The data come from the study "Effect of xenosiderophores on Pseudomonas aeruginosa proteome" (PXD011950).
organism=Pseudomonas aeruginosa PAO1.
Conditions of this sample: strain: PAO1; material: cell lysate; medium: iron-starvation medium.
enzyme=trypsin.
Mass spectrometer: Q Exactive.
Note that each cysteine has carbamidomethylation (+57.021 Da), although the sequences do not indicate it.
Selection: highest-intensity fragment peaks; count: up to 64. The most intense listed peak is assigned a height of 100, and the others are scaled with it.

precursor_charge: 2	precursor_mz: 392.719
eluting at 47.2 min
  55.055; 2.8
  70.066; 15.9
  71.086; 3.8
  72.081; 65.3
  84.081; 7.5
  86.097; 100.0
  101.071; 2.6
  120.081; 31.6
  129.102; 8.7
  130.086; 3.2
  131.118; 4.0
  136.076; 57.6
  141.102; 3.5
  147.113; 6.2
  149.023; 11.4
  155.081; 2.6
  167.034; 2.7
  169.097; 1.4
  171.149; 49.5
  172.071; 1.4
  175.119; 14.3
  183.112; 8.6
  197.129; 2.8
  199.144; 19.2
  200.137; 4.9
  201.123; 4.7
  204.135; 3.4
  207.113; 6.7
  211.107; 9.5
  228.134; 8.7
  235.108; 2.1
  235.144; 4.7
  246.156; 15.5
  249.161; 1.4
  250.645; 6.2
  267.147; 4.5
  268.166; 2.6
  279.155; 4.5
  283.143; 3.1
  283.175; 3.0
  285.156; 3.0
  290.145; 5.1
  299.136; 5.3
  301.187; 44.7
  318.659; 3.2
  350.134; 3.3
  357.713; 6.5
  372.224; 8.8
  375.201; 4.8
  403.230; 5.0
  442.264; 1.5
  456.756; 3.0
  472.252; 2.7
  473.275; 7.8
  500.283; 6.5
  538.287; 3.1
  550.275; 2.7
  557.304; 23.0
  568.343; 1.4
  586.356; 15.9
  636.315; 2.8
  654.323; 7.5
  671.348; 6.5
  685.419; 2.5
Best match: LNGPLDR (prob. 99%)
Modified residues: none; Theoretical neutral mass: 783.4239 Da; Intensity explained: 33%; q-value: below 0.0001; Precursor neutral mass: 783.423 Da; Stretches of unproven order: none
Assignments:
  55.055; 2.8 (unknown)
  70.066; 15.9 (imm P)
  71.086; 3.8 (unknown)
  72.081; 65.3 (unknown)
  84.081; 7.5 (unknown)
  86.097; 100.0 (imm L/I)
  101.071; 2.6 (unknown)
  120.081; 31.6 (unknown)
  129.102; 8.7 (unknown)
  130.086; 3.2 (unknown)
  131.118; 4.0 (unknown)
  136.076; 57.6 (unknown)
  141.102; 3.5 (unknown)
  147.113; 6.2 (unknown)
  149.023; 11.4 (unknown)
  155.081; 2.6 (unknown)
  167.034; 2.7 (unknown)
  169.097; 1.4 (unknown)
  171.149; 49.5 (unknown)
  172.071; 1.4 (unknown)
  175.119; 14.3 (y1)
  183.112; 8.6 (unknown)
  197.129; 2.8 (unknown)
  199.144; 19.2 (unknown)
  200.137; 4.9 (a2)
  201.123; 4.7 (unknown)
  204.135; 3.4 (unknown)
  207.113; 6.7 (unknown)
  211.107; 9.5 (b2-NH3)
  228.134; 8.7 (b2)
  235.108; 2.1 (unknown)
  235.144; 4.7 (unknown)
  246.156; 15.5 (unknown)
  249.161; 1.4 (unknown)
  250.645; 6.2 (y4++)
  267.147; 4.5 (b3-H2O)
  268.166; 2.6 (internal GPL)
  279.155; 4.5 (y5++)
  283.143; 3.1 (unknown)
  283.175; 3.0 (unknown)
  285.156; 3.0 (b3)
  290.145; 5.1 (y2)
  299.136; 5.3 (unknown)
  301.187; 44.7 (unknown)
  318.659; 3.2 (unknown)
  350.134; 3.3 (unknown)
  357.713; 6.5 (unknown)
  372.224; 8.8 (unknown)
  375.201; 4.8 (unknown)
  403.230; 5.0 (y3)
  442.264; 1.5 (unknown)
  456.756; 3.0 (unknown)
  472.252; 2.7 (unknown)
  473.275; 7.8 (unknown)
  500.283; 6.5 (y4)
  538.287; 3.1 (unknown)
  550.275; 2.7 (unknown)
  557.304; 23.0 (y5)
  568.343; 1.4 (unknown)
  586.356; 15.9 (unknown)
  636.315; 2.8 (unknown)
  654.323; 7.5 (y6-NH3)
  671.348; 6.5 (y6)
  685.419; 2.5 (unknown)
Probable second peptide in the scan: VVLTAPGK, charge 2, m/z 392.75; its peaks: y1 147.113, b2 199.144, y2 204.135, y3 301.187, y4 372.224, y5 473.275, y6 586.356, y7 685.419